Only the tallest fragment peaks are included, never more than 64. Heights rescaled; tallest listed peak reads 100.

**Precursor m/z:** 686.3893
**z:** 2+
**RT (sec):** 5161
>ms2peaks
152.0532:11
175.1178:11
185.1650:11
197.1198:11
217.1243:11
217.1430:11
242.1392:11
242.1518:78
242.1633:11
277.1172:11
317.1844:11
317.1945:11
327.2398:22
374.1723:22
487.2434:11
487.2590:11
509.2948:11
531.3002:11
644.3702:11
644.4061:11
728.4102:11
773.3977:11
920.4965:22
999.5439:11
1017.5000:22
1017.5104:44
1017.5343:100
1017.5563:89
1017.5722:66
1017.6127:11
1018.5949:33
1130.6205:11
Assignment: AAVLPFELVDAAR
Confidence in the match: high
Modified residues: none
Molecular formula: C63H102N16O18
Error: +6.0 ppm
Explained intensity: 40%
Bonds covered: 6 of 12
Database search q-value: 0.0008
From protein: aspartate--tRNA ligase (CHLRE_06g279150v5, A8J1X8)
Organism: Chlamydomonas reinhardtii
Residues the ladder does not order: A1-V3, F6-E7, L8-D10
Fragment annotation: y9 (1017.53), b3 (242.15), internal PFE (374.17), y8 (920.50), y1 (175.12), y3 (317.19), internal LPFE (487.26), y6 (644.37), b7 (728.41), y9-H2O (999.54), y10 (1130.62)

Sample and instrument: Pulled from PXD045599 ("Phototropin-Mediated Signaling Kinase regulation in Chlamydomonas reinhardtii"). The sample originates from Chlamydomonas reinhardtii. Phosphoproteomics of Chlamydomonas reinhardtii wild type and phototropin mutant cells to find kinases in the phototropin signaling pathway. Cells were dark acclimated and then exposed to blue light. Protease: trypsin. Instrument for these spectra: TripleTOF 5600.